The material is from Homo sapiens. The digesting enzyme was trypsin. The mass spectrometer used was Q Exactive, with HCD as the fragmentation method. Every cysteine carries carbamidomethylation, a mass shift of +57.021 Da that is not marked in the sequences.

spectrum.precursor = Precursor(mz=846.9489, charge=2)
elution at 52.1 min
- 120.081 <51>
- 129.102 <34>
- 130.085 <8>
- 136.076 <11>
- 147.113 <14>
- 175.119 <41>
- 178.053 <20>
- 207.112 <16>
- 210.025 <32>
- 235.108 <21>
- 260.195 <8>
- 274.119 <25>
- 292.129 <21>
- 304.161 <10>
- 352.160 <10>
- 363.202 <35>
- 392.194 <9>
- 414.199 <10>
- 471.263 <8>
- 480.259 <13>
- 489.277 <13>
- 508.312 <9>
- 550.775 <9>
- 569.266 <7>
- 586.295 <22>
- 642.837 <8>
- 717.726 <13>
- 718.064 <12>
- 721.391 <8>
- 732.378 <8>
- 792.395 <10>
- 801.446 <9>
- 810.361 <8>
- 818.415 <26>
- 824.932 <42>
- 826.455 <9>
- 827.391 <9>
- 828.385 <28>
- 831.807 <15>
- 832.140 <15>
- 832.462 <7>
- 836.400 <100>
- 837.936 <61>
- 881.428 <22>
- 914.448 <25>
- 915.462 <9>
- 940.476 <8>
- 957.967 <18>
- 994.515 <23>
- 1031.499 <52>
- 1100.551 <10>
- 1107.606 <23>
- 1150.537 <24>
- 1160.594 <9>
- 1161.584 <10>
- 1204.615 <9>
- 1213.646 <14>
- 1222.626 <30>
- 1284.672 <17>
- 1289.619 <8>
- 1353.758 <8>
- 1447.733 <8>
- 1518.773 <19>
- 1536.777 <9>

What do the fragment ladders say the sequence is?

With m/z 846.9489 and charge 2+, the precursor has a neutral mass of 1691.883 Da.

For the y series, read from the C-terminus and start from water plus a proton (19.018):
y1 175.119: +156.101 = R
y? 480.259: +305.140 = a gap that this step does not resolve
y? 721.391: +241.132 = tentatively L/I + Q, order unknown
y? 881.428: +160.037 = C(+57.02)
y? 994.515: +113.087 = L/I
y? 1107.606: +113.091 = L/I
y? 1222.626: +115.020 = D
What is left from the last y ion to MH+: 470.26 = a gap that this step does not resolve

b ladder from the N-terminus, baseline proton = 1.007:
b? 471.263: +470.256 = a gap that this step does not resolve
b? 586.295: +115.032 = D
b? 1100.551: +514.256 = a gap that this step does not resolve
b? 1213.646: +113.095 = L/I
b? 1284.672: +71.026 = A
b? 1447.733: +163.061 = Y
b? 1518.773: +71.040 = A
Gap between the last b ion and the whole peptide (MH+, less water): 156.11 = R

Joining the ladders at b 1100.551 and y 721.391: 128.04 = Q

These steps get as far as {470.256}DLLCQLAYAR, leaving the gaps open. Each L may be isoleucine.

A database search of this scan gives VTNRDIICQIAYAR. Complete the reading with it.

470.256 = VTNR (calculated 470.260)
Total: 1691.878 Da calculated, 1691.883 Da from the precursor.

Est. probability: 99%
Marked peaks: 837.936 prec-H2O 2+ | 175.119 y1 | 1222.626 y10 | 994.515 y8 | 1107.606 y9 | 881.428 y7 | 586.295 b5 | 1518.773 b13 | 1284.672 b11 | 1213.646 b10 | 480.259 y4 | 136.076 imm(Y) | 1100.551 b9 | 392.194 y3-NH3 | 1204.615 y10-H2O | 550.775 b9 2+ | 1447.733 b12 | 721.391 y6 | 471.263 b4 | 642.837 b11 2+ | 569.266 b5-NH3